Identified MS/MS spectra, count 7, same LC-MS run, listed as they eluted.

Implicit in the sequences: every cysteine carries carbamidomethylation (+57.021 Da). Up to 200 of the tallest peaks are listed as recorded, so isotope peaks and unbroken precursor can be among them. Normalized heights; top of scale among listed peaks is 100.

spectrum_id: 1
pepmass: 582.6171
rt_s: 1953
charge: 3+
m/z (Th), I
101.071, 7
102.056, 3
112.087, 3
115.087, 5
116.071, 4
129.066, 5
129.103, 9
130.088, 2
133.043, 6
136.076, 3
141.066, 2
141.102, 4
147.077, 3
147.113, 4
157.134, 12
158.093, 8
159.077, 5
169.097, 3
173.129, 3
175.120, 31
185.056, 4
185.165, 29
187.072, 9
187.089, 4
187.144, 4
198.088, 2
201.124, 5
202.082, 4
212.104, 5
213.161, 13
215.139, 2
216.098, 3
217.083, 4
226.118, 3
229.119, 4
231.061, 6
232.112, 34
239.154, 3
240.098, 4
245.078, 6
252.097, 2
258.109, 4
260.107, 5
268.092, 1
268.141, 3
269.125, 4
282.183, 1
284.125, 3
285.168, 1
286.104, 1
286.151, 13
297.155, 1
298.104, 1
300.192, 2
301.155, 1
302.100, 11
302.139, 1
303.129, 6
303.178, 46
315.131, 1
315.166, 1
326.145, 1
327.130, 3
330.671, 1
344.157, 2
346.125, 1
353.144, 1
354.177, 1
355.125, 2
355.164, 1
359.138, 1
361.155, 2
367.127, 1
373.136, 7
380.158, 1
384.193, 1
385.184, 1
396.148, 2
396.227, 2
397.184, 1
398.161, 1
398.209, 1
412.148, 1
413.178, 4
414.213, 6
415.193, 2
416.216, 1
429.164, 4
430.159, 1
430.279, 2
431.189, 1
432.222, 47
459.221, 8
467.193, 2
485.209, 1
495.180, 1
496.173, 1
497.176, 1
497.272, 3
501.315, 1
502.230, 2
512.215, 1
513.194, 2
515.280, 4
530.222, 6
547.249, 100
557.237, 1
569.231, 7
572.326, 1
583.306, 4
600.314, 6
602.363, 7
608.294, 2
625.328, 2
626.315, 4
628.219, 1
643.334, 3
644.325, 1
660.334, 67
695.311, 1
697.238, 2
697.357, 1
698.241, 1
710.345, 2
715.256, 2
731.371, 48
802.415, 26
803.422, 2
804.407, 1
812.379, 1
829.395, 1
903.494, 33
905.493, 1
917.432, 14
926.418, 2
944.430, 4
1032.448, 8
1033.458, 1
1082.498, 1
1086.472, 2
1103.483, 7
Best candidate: VLSNTQADDAAIDEQR, secure, 99%
Modified residues: none
Formula: C70H116N22O30
Monoisotopic mass: 1744.8228 Da
Ions assigned: Imm-Q 101.071, Imm-E 102.056, Imm-R-NH3 112.087, y1-NH3+ 158.093, int. AD-CO 159.077, int. LS-CO 173.129, y1+ 175.120, a2+ 185.165, int. AD 187.072, int. NT-H2O 198.088, int. LS 201.124, int. SN 202.082, b2+ 213.161, int. NT 216.098, int. DE-CO 217.083, int. ID 229.119, int. DD 231.061, int. EQ-H2O 240.098, int. DE 245.078, int. EQ 258.109, b3-H2O+ 282.183, y2-H2O+ 285.168, y2-NH3+ 286.151, int. LSN-H2O 297.155, b3+ 300.192, int. ADD 302.100, int. SNT 303.129, y2+ 303.178, int. QAD 315.131, int. LSN 315.166, int. NTQ-H2O 326.145, y5++ 330.671, int. NTQ 344.157, int. DEQ-H2O 355.125, int. DEQ 373.136, b4-H2O+ 396.227, y3-H2O+ 414.213, y3-NH3+ 415.193, int. LSNT 416.216, int. QADD 430.159, int. SNTQ 431.189, y3+ 432.222, y8++ 459.221, b5-H2O+ 497.272, b5+ 515.280, y4-NH3+ 530.222, y4+ 547.249, b6-H2O+ 625.328, b6-NH3+ 626.315, b6+ 643.334, y5+ 660.334, b7-NH3+ 697.357, y6+ 731.371, y7+ 802.415, y7+ M+1 803.422, b8-NH3+ 812.379, b8+ 829.395, y8+ 917.432, b9-H2O+ 926.418, b9+ 944.430, y9+ 1032.448, y9+ M+1 1033.458, y10-NH3+ 1086.472, y10+ 1103.483

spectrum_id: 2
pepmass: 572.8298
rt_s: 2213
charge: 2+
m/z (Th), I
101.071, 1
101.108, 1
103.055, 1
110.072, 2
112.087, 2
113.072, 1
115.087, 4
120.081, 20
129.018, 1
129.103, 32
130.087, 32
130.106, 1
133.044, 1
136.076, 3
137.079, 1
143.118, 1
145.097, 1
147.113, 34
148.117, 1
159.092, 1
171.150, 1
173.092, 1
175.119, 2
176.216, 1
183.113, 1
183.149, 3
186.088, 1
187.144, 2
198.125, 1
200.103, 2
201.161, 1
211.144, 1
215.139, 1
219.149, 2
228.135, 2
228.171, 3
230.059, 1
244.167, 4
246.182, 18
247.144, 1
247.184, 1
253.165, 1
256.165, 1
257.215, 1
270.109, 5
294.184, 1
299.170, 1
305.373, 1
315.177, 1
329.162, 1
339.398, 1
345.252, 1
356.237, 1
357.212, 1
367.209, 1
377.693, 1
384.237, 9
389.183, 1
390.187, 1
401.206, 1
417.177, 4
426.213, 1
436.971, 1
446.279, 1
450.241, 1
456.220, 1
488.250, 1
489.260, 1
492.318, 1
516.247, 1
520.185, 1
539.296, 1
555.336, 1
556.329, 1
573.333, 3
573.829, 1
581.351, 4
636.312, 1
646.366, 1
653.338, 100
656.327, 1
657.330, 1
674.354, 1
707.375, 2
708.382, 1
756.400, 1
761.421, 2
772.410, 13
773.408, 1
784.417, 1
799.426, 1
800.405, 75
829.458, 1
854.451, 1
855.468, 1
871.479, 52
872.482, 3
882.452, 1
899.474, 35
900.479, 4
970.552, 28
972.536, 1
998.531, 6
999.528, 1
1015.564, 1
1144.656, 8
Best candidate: GGIRPGDFVVK, secure, 99%
Modified residues: none
Formula: C52H85N15O14
Monoisotopic mass: 1143.6400 Da
Ions assigned: Imm-K 101.108, Imm-R-NH3 112.087, Imm-F 120.081, y1-H2O+ 129.103, y1-NH3+ 130.087, y1-H2O+ M+1 130.106, y1+ 147.113, y1+ M+1 148.117, int. FV-CO 219.149, b3+ 228.135, y2-H2O+ 228.171, y2+ 246.182, int. FV 247.144, y2+ M+1 247.184, int. PGD 270.109, y3+ 345.252, b4-NH3+ 367.209, b4+ 384.237, int. PGDF 417.177, int. RPGD 426.213, b9++ 450.241, y4+ 492.318, int. PGDFV 516.247, b7-NH3+ 636.312, b7+ 653.338, y7+ 761.421, a8+ 772.410, a8+ M+1 773.408, b8+ 800.405, a9+ 871.479, a9+ M+1 872.482, b9-NH3+ 882.452, b9+ 899.474, b9+ M+1 900.479, parent+ 1144.656

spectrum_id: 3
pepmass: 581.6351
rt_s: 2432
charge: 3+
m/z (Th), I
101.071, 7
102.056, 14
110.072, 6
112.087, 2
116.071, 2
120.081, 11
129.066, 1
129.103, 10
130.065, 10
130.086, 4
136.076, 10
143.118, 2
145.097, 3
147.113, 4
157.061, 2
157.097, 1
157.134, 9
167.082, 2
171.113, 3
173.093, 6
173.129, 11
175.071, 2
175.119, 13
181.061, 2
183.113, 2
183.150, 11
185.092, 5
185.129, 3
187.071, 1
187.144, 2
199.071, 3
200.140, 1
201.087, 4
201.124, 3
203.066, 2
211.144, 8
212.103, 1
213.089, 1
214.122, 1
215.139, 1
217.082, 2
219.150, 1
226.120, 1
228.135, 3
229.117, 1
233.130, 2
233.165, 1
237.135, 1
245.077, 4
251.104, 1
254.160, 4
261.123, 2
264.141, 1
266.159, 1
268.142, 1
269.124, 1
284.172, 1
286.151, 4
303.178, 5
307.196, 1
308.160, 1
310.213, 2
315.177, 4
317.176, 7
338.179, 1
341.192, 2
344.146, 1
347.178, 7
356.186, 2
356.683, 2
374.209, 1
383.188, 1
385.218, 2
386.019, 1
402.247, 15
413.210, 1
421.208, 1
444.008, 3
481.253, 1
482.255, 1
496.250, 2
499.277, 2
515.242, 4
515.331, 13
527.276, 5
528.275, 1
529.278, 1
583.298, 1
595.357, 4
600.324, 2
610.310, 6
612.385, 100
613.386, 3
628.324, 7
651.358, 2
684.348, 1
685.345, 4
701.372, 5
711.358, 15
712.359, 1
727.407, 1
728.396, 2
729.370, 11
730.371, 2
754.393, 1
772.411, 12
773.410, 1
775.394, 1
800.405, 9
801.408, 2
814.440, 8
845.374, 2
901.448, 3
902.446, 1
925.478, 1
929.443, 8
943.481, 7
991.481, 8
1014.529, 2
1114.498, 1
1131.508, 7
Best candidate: RPSWTTAESDPLVQR, secure, 99%
Modified residues: none
Formula: C75H119N23O25
Monoisotopic mass: 1741.8747 Da
Ions assigned: Imm-Q 101.071, Imm-E 102.056, Imm-R-NH3 112.087, int. TA-CO 145.097, int. PS-CO 157.097, int. PS-H2O 167.082, int. TA 173.093, int. SD-CO 175.071, y1+ 175.119, int. PL-CO 183.150, int. PS 185.092, int. ES-H2O 199.071, int. VQ-CO 200.140, int. AE 201.087, int. SD 203.066, int. PL 211.144, int. DP 213.089, int. ES 217.082, int. VQ 228.135, b2-NH3+ 237.135, b2+ 254.160, b4++ 264.141, y2-NH3+ 286.151, y2+ 303.178, int. PLV 310.213, b3+ 341.192, b6-H2O++ 356.186, y3-NH3+ 385.218, y3+ 402.247, a4+ 499.277, y4+ 515.331, b4+ 527.276, b4+ M+1 528.275, b4+ M+2 529.278, y5-NH3+ 595.357, a5+ 600.324, b5-H2O+ 610.310, y5+ 612.385, y5+ M+1 613.386, b5+ 628.324, a6+ 701.372, b6-H2O+ 711.358, b6-H2O+ M+1 712.359, y6+ 727.407, b6+ 729.370, b6+ M+1 730.371, a7+ 772.411, a7+ M+1 773.410, b7+ 800.405, b7+ M+1 801.408, y7+ 814.440, a8+ 901.448, a8+ M+1 902.446, y8-H2O+ 925.478, b8+ 929.443, y8+ 943.481, y9+ 1014.529, b10-NH3+ 1114.498, b10+ 1131.508

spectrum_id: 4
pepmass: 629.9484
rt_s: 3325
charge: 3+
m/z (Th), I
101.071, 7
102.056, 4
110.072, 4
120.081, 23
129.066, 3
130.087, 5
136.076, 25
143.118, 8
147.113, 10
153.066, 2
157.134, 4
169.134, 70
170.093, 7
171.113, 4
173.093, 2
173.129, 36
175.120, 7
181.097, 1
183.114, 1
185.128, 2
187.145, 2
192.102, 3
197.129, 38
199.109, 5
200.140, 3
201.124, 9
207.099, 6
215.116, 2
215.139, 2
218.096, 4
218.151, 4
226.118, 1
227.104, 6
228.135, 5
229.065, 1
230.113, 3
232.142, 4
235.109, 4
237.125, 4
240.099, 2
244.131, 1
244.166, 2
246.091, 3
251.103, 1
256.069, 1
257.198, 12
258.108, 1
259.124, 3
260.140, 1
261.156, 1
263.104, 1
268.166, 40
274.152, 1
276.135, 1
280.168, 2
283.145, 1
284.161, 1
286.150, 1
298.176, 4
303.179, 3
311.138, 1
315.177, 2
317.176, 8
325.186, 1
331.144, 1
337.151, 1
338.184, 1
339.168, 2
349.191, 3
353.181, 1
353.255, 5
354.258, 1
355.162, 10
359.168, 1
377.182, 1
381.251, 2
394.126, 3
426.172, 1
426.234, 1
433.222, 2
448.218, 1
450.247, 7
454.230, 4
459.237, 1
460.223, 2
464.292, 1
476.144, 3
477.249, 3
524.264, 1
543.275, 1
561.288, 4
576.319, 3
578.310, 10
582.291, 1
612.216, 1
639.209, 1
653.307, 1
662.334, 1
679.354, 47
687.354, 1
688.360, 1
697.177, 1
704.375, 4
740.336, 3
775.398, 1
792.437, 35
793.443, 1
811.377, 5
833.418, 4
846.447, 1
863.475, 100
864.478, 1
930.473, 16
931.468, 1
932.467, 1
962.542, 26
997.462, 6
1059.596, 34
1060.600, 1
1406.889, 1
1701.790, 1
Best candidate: NMDDYFATPEQVQMAK, secure, 99%
Modified residues: none
Formula: C81H122N20O28S2
Monoisotopic mass: 1886.8179 Da
Ions assigned: Imm-Q 101.071, Imm-E 102.056, Imm-F 120.081, y1-NH3+ 130.087, Imm-Y 136.076, y1+ 147.113, y2-H2O+ 200.140, y2-NH3+ 201.124, a2+ 218.096, y2+ 218.151, b2-NH3+ 229.065, b2+ 246.091, y3+ 349.191, y4-H2O+ 459.237, y4-NH3+ 460.223, b4+ 476.144, y4+ 477.249, y10-NH3++ 543.275, y5+ 576.319, b5+ 639.209, y6-NH3+ 687.354, y6-NH3+ M+1 688.360, y6+ 704.375, y7+ 833.418, y8+ 930.473, y8+ M+1 931.468
Likely also present: SLPVAITQFAGR [z=2] - y1+ 175.120, y2+ 232.142, b3+ 298.176, y3+ 303.179, y4+ 450.247, y6+ 679.354, y7+ 792.437, y8+ 863.475, y9+ 962.542, y10+ 1059.596

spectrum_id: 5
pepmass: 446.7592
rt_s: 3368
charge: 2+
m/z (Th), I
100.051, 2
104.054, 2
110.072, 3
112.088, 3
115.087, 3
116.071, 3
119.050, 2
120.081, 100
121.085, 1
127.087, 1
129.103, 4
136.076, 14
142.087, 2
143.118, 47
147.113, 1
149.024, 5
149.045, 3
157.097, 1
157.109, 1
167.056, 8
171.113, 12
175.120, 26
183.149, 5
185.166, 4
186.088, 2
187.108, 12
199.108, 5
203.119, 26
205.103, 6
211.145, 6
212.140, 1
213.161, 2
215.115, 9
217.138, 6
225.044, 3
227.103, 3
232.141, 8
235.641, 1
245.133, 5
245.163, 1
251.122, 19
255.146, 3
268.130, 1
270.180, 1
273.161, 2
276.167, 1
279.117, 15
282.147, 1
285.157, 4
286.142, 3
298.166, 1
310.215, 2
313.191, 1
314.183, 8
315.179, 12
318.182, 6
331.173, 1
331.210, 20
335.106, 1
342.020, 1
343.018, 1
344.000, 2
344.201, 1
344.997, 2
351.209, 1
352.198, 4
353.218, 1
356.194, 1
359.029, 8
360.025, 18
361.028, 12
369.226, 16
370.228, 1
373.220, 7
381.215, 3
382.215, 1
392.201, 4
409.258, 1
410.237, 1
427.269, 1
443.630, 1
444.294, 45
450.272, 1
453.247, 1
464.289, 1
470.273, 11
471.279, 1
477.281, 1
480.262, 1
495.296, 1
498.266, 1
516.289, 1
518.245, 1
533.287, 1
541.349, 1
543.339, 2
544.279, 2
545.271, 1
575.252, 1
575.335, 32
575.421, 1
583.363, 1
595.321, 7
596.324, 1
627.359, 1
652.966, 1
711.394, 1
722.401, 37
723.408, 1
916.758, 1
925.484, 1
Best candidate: GIFMIVGR, secure, 99%
Modified residues: none
Formula: C41H69N11O9S
Monoisotopic mass: 891.5000 Da
Ions assigned: Imm-M 104.054, Imm-R-NH3 112.088, Imm-F 120.081, Imm-F M+1 121.085, int. VG-CO 129.103, a2+ 143.118, int. VG 157.097, y1-H2O+ 157.109, b2+ 171.113, y1+ 175.120, int. IV-CO 185.166, int. IV 213.161, y2-NH3+ 215.115, int. MI-CO 217.138, y2+ 232.141, int. MI 245.133, int. FM-CO 251.122, int. IVG 270.180, int. FM 279.117, y3-NH3+ 314.183, b3+ 318.182, y3+ 331.210, int. MIV 344.201, int. IFM 392.201, y4-NH3+ 427.269, y4+ 444.294, y5+ 575.335, y6+ 722.401, y6+ M+1 723.408

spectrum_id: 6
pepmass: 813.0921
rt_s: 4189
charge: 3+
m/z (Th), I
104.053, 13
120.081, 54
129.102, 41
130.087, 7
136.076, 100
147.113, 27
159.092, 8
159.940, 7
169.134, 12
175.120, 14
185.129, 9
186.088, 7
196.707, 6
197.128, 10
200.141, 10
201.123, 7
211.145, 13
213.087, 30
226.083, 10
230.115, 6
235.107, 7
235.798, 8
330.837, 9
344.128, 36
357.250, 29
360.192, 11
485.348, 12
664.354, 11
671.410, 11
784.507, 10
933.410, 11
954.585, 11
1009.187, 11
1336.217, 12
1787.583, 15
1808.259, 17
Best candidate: MPDMPVYVYAGTASGLLADKPIK, probable, 90%
Modified residues: none
Formula: C111H177N25O32S2
Monoisotopic mass: 2436.2433 Da
Ions assigned: Imm-M 104.053, y1-H2O+ 129.102, y1-NH3+ 130.087, Imm-Y 136.076, y1+ 147.113, int. PV-CO 169.134, int. LA 185.129, int. PV 197.128, int. PI 211.145, int. PD 213.087, int. AGT 230.115, int. YA 235.107, b3+ 344.128, y3+ 357.250, int. PVY 360.192, y4+ 485.348, y6+ 671.410, y7+ 784.507, b8+ 933.410, y9+ 954.585

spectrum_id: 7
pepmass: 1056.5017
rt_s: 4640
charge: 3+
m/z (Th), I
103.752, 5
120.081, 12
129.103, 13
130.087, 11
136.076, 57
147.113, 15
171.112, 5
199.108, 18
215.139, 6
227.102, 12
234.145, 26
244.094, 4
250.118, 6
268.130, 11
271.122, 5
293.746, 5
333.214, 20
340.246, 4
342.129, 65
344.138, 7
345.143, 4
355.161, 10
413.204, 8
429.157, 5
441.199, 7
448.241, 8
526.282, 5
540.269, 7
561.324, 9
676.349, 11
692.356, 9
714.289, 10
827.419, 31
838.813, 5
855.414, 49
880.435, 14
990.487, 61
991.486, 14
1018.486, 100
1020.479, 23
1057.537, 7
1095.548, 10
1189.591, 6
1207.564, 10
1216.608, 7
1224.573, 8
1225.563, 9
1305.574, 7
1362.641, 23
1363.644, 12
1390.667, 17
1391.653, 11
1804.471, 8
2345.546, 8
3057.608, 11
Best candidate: RMYLAGYYPTSSPEDVLENTGFDLDVSK, probable, 90%
Modified residues: none
Formula: C141H211N33O48S
Monoisotopic mass: 3166.4805 Da
Ions assigned: Imm-F 120.081, y1-H2O+ 129.103, y1-NH3+ 130.087, Imm-Y 136.076, y1+ 147.113, int. PT-CO 171.112, int. PT 199.108, int. PE 227.102, y2+ 234.145, int. EN 244.094, b2-NH3+ 271.122, y3+ 333.214, int. PED 342.129, int. ENT 345.143, int. PEDV 441.199, y4+ 448.241, y5+ 561.324, y6+ 676.349, b6+ 692.356, a7+ 827.419, b7+ 855.414, y8+ 880.435, a8+ 990.487, a8+ M+1 991.486, b8+ 1018.486, y10+ 1095.548, y11-NH3+ 1207.564, y11+ 1224.573, b12+ 1390.667

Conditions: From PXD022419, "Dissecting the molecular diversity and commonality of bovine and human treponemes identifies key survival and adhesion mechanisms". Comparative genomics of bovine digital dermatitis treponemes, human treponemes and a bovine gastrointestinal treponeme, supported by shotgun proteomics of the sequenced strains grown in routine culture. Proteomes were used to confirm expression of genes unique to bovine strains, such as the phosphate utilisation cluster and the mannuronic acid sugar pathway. Recorded for this sample: material: cell pellet. Protease used: trypsin. Mass spectrometer used: Q Exactive.